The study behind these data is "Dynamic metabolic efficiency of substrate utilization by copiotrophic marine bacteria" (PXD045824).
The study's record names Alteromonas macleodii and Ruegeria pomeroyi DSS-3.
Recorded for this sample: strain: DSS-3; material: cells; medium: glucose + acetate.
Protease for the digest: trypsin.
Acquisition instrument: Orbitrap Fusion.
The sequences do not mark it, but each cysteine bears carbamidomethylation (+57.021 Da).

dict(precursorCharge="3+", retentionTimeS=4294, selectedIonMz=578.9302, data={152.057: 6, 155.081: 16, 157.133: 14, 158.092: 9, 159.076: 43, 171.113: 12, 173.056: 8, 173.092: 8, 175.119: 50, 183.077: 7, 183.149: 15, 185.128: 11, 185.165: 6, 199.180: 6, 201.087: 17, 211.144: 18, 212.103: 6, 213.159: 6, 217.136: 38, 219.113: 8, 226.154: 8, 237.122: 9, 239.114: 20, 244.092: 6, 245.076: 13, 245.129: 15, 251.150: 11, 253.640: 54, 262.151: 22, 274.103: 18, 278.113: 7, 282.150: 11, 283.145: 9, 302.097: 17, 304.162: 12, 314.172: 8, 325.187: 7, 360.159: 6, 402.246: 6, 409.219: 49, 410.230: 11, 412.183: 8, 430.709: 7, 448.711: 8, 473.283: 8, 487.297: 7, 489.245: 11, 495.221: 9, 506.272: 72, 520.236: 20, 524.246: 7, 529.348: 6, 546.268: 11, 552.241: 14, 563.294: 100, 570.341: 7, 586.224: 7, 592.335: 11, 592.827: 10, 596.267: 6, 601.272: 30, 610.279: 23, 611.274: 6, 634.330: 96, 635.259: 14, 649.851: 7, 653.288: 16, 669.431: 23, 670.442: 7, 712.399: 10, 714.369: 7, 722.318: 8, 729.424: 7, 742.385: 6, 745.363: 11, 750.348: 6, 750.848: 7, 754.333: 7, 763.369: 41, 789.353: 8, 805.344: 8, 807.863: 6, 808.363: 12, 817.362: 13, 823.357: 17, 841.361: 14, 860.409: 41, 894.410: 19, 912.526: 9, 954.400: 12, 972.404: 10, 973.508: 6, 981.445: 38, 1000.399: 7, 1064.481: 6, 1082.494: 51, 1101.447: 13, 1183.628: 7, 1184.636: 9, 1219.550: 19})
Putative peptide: TGDEIHTSMEAGPFSR [0.99]
Modified residues: none; Molecular formula: C72H111N21O27S; Calculated mass: 1733.7679 Da; Precursor mass error: +0.5 ppm; Protein: Malate synthase G (glcB, Q5LPK9); Species: Ruegeria pomeroyi; Measured neutral mass: 1733.769 Da
Marked peaks:
175.119: y1
262.151: y2
409.219: y3
506.272: y4
253.640: y4(2+)
563.294: y5
282.150: y5(2+)
634.330: y6
763.369: y7
894.410: y8
981.445: y9
1082.494: y10
1219.550: y11
610.279: y11(2+)
817.362: y15(2+)
159.076: b2
274.103: b3
653.288: b6
754.333: b7
841.361: b8
972.404: b9
1101.447: b10
158.092: y1-17
489.245: y4-17
546.268: y5-17
745.363: y7-18
1064.481: y10-18
601.272: y11-18(2+)
808.363: y15-18(2+)
823.357: b8-18
412.183: b8-18(2+)
954.400: b9-18
155.081: internal GP
173.056: internal GD
173.092: internal EA-28
183.077: internal EA-18
201.087: internal EA
239.114: internal HT
245.076: internal DE
245.129: internal PF
251.150: internal IH
302.097: internal GDE
495.221: internal DEIH
Further peaks fit a co-eluting peptide: LGTYNPLLPKDSEER (3+, m/z 577.97): b2 171.113, y2 304.162, y4 520.236, y5 635.259, y7 860.409, y10 1183.628